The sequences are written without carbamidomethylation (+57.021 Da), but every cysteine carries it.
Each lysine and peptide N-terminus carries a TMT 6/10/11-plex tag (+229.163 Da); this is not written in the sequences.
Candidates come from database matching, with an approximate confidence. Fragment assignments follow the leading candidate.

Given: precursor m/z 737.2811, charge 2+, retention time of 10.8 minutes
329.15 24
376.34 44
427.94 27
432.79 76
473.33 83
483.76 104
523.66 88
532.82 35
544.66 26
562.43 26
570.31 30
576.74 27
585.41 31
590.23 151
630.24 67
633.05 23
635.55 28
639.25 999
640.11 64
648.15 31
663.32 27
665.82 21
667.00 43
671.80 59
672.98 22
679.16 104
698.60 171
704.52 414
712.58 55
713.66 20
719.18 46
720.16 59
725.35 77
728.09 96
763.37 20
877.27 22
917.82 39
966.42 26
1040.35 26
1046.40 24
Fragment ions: y(3) +PGR at 329.15; y(5) +S[+79.9663]S[+79.9663] at 663.32; y(7) +LT at 877.27; y(9)-17 at 1046.40; y(9)-18^2+ or y(9)-17^2+ at 523.66; precursor-18^2+ at 728.09
Likeliest peptide: T[+79.9663]DALTS[+79.9663]S[+79.9663]PGR (prob. 25%); else TDALT[+79.9663]S[+79.9663]S[+79.9663]PGR (prob. 20%); else anything else (prob. 55%)
Precursor neutral mass: 1472.548 Da

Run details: Source species: Homo sapiens. Sample details: strain: HEK293T; material: cells; extract: phosphopeptide enrichment (Fe-NTA); fraction: 2. Digestion of the proteins employed trypsin. For these measurements the instrument was Orbitrap Fusion Lumos and fragmentation was done by CID. Fragment masses are of low resolution, good to about 0.5 m/z.